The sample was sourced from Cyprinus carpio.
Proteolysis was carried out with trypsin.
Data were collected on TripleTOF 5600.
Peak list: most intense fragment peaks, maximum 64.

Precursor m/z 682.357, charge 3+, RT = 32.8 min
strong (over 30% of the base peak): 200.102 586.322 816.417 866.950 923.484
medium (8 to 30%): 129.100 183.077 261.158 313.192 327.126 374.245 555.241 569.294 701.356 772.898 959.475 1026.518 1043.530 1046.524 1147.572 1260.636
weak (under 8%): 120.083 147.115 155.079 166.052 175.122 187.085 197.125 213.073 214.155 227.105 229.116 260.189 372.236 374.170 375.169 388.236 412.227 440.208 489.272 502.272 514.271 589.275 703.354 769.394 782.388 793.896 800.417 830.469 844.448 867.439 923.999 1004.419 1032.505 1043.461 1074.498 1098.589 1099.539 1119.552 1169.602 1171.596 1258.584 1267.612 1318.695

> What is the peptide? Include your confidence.
AQITSPEFKDKVDPDNIK
Probability: 99%

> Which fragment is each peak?
imm. F (120.083); y1 (147.115); b2-17 (183.077); b2 (200.102); internal-PE (227.105); b3 (313.192); internal-PEF (374.170); y3 (374.245); y4 (489.272); y5-17 (569.294); y5 (586.322); y6 (701.356); y13(2+) (772.898); y7 (800.417); y14(2+) (816.417); y15(2+) (866.950); y16(2+) (923.484); y9-17 (1026.518); y9 (1043.530); b10-18 (1099.539); y11 (1318.695)